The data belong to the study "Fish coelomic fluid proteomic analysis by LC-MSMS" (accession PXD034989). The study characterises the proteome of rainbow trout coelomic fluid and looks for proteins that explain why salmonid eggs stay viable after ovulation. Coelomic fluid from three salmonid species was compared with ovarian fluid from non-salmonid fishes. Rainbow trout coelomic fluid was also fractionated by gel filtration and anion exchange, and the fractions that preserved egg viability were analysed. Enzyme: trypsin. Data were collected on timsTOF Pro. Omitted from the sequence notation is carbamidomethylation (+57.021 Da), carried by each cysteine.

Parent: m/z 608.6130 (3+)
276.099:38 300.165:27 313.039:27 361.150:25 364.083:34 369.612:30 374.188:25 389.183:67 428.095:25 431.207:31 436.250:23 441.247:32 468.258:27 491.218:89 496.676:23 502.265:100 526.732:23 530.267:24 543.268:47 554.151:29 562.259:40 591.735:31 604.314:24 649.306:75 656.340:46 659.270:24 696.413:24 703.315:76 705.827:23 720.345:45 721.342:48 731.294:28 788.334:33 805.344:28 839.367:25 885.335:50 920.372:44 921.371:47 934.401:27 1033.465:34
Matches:
1. M[+15.9949]QIIM[+15.9949]AALDENDNWK (99%)
PTMs: oxidation on M1 and oxidation on M5; Elemental formula: C77H122N20O27S2; Monoisotopic mass: 1822.8230 Da; Precursor mass error: -3.2 ppm; Matched intensity: 46%; Bond coverage: 9 of 14; Observed mass: 1822.817 Da
Annotation: {"b2+": 276.099, "b3+": 389.183, "b4+": 502.265, "y4+": 562.259, "b5+": 649.306, "b6-CH4SO+": 656.340, "y5-NH3+": 659.270, "b6-NH3+": 703.315, "b6+": 720.345, "y6-NH3+": 788.334, "y6+": 805.344, "y7+": 920.372, "y7+ iso1": 921.371, "y8+": 1033.465}